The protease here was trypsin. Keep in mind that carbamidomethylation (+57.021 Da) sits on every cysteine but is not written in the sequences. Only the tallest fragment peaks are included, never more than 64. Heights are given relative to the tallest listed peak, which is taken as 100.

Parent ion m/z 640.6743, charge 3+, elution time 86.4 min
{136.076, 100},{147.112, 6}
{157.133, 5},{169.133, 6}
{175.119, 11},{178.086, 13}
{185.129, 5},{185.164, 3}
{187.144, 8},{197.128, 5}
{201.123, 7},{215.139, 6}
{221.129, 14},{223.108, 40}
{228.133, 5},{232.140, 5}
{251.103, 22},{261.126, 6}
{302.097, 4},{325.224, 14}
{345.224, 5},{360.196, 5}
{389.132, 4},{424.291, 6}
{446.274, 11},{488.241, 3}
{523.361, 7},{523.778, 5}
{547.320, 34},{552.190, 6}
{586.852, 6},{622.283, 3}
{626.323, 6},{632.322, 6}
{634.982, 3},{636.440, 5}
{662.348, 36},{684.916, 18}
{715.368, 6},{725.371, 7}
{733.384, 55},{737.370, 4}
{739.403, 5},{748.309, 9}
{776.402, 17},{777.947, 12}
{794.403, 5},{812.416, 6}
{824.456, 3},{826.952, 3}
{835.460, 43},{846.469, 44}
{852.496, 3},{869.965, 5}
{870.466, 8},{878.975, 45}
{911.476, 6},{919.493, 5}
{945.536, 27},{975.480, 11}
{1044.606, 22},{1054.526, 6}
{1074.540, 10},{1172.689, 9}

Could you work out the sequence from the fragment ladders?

Charge 3+ and m/z 640.6743 put the neutral mass of the precursor at 1919.001 Da.

The y-ion series, read from the C-terminus, with a start of 19.018 (water plus a proton):
y1 175.119: +156.101 = R
y2 232.140: +57.021 = G
y3 345.224: +113.084 = L/I
y4 446.274: +101.050 = T
y5 547.320: +101.046 = T
y6 662.348: +115.028 = D
y7 733.384: +71.036 = A
y8 846.469: +113.085 = L/I
y9 945.536: +99.067 = V
y10 1044.606: +99.070 = V
y11 1172.689: +128.083 = K
Taking the last y ion from MH+ leaves 747.32 = a stretch that the mass alone does not identify

Reading the b ions from the N-terminus, with a proton (1.007) as the start:
b2 251.103: +250.096 = tentatively S + Y, order unknown
b ion 552.190: +301.087 = tentatively D + W, order unknown
b ion 748.309: +196.119 = tentatively P + V, order unknown
b ion 975.480: +227.171 = tentatively K + V, order unknown
b ion 1074.540: +99.060 = V

Putting the steps together: [250.096 Da][301.087 Da][196.119 Da]KVVLADTTLGR. This is not a full sequence. Any L could be I.

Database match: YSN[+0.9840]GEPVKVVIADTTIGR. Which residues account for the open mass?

250.096 = YS (calculated 250.095)
301.087 = N[+0.9840]GE (calculated 301.091)
196.119 = PV (calculated 196.121)
Peptide mass: 1919.000 Da (calculated).

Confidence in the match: firm
Explained peaks: Y immonium 136.076, internal IA-CO 157.133, internal PV-CO 169.133, y1 175.119, internal IA 185.129, internal TI-CO 187.144, internal PV 197.128, internal TI 215.139, a2 223.108, y2 232.140, b2 251.103, internal N[+0.9840]GE 302.097, internal PVK 325.224, y3 345.224, internal SN[+0.9840]GE 389.132, internal PVKV 424.291, y4 446.274, b9 2+ 488.241, internal PVKVV 523.361, y5 547.320, b5 552.190, y11 2+ 586.852, internal PVKVVI 636.440, y6 662.348, y13 2+ 684.916, y7-H2O 715.368, y7 733.384, b7 748.309, y15 2+ 777.947, y16-NH3 2+ 826.952, y16 2+ 835.460, y8 846.469, y17-H2O 2+ 869.965, y17-NH3 2+ 870.466, y17 2+ 878.975, y9 945.536, b9 975.480, y10 1044.606, b10 1074.540, y11 1172.689